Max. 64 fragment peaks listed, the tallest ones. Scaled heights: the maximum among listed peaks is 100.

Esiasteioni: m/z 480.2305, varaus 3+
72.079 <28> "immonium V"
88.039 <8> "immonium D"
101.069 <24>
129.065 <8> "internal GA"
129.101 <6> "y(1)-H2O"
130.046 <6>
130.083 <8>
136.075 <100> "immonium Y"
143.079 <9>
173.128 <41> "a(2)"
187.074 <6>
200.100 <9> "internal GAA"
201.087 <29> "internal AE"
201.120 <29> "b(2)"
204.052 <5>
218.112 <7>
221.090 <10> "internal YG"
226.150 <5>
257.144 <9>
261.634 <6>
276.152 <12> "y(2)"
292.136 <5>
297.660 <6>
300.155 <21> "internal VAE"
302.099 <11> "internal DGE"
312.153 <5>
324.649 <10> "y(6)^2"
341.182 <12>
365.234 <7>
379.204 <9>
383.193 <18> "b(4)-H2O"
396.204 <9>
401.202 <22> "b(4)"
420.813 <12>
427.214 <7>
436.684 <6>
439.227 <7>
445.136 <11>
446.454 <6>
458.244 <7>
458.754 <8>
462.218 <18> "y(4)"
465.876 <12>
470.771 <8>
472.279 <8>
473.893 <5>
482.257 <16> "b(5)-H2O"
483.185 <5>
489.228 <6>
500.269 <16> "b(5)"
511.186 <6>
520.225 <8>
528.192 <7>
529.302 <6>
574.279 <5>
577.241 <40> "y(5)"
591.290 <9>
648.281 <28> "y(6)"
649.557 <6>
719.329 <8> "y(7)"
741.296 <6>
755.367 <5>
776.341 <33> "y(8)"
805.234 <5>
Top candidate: TVAEVYGAADGEEK (0.99)
PTMs: none
Molecular formula: C61H95N15O25
Theoretical neutral mass: 1437.6624 Da
Precursor mass error: +5.1 ppm
Explained intensity: 63%
Bond coverage: 9 of 13
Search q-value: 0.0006
Neutral mass: 1437.670 Da
Order not shown by the fragments: T1-V2, A3-E4, G11-E12, E13-K14

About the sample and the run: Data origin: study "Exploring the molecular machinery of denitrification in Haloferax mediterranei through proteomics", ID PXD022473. Sample organism: Haloferax mediterranei ATCC 33500. Experimental condition: strain: R-4 (ATCC 33500); material: membrane fraction (detergent micelles); genotype: wild type; treatment: anaerobic with 50 mM nitrate (denitrifying); time: 6 days anaerobic incubation; medium: 20% salt water with 0.5% yeast extract; extract: Triton X-100 solubilised membrane proteins; method: reversed-phase peptide LC, positive ESI QTOF, Auto MS/MS. Proteolysis: trypsin. Fragment ions were generated by CID.